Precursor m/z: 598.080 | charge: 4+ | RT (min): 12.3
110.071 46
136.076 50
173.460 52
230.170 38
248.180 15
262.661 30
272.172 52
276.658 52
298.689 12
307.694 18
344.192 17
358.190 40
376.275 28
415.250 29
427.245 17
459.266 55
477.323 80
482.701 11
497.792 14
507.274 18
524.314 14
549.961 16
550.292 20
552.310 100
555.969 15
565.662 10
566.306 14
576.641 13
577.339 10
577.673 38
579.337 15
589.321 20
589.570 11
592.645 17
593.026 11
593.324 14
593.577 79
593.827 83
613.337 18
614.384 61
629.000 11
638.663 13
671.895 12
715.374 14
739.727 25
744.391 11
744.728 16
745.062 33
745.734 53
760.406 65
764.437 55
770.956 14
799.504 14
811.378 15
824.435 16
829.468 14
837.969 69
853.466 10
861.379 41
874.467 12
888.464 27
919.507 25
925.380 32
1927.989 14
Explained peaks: 376.275 y_1 +K[TMT6plex], 477.323 y_2 +T, 614.384 y_3 +H, 307.694 y_3²⁺, 671.895 y_7²⁺, 764.437 y_9²⁺ +GQ, 837.969 y_10²⁺ +F, 919.507 y_11²⁺ +Y, 613.337 y_11³⁺, 415.250 b_2 +[TMT6plex]-GQ, 552.310 b_3 +H, 276.658 b_3²⁺, 715.374 b_4 +Y, 358.190 b_4²⁺, 760.406 b_9²⁺, 507.274 b_9³⁺, 824.435 b_10²⁺ +Q, 549.961 b_10³⁺, 888.464 b_11²⁺ +Q, 592.645 b_11³⁺, 298.689 y_3-H2O²⁺, 853.466 y_5-NH3, 524.314 a_3, 593.577 precursor-H2O⁴⁺, 593.827 precursor-NH3⁴⁺, 110.071 immonium H, 136.076 immonium Y, 230.170 whole tag, 550.292 b_10³⁺ M+1
Candidate peptides:
1. [TMT6plex]-GQHYFGQK[TMT6plex]DQQHTK[TMT6plex] 99%
Modifications: a TMT 6/10/11-plex tag on the N-terminus, a TMT 6/10/11-plex tag on K8 and a TMT 6/10/11-plex tag on K14
Monoisotopic mass: 2388.2907 Da
Cleavages seen: 10 of 13
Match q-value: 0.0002
Order not shown by the fragments: G1-Q2, G6-Q7, K8-D9

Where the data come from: In terms of species, the sample is from Homo sapiens. The study asks why semen from a short ejaculatory abstinence gives better sperm quality and IVF outcomes. Normal men gave a semen sample after 3–7 days of abstinence and a second one after 1–3 hours, and sperm proteomes and protein lysine modifications were compared between the two abstinence periods. Conditions of this sample: material: sperm from semen; clinical group: normal. The peptides result from digestion with trypsin. Fragmentation: HCD; instrument: Orbitrap Fusion.